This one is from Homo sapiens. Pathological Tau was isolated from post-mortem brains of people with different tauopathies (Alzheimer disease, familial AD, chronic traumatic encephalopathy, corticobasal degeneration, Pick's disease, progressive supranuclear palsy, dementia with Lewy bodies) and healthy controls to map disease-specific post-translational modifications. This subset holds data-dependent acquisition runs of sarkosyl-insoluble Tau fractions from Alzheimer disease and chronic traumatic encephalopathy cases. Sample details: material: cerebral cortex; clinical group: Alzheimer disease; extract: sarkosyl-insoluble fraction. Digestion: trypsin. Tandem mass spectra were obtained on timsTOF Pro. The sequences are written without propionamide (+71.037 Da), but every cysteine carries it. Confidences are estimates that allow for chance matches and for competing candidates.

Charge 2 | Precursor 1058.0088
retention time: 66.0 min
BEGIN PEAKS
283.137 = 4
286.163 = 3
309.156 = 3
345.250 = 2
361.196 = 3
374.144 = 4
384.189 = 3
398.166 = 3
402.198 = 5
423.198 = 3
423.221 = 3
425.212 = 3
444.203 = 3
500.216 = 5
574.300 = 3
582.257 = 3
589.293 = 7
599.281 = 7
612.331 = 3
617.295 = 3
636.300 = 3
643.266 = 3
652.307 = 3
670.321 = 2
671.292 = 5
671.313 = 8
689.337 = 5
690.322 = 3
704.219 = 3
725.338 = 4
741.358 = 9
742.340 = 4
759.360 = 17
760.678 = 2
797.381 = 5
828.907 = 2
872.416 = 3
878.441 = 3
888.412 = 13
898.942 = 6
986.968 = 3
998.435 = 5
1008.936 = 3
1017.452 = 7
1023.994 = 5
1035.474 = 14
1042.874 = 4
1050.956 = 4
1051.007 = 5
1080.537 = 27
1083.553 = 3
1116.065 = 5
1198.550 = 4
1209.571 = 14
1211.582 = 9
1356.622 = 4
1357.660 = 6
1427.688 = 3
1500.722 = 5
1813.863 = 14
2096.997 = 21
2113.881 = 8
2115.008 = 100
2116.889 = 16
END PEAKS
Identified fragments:
2115.008	prec
1080.537	y9
759.360	b9
1209.571	y10
1035.474	b11
888.412	b10-H2O
741.358	b9-H2O
1017.452	b11-H2O
589.293	a7
599.281	b7-H2O
898.942	y17-H2O²⁺
797.381	y6
402.198	b4
671.292	b8-NH3
742.340	b9-NH3
283.137	b3-H2O
1427.688	y12
617.295	b7
384.189	b4-H2O
878.441	y7-H2O
345.250	y3
670.321	b8-H2O
828.907	y15²⁺
First choice: NSVTGGTAAFEPSVDYCVVK (0.90)
Formula: C92H143N23O32S
Stretches of unproven order: N1-T4, G6-T7, P12-V14, D15-C17, V18-K20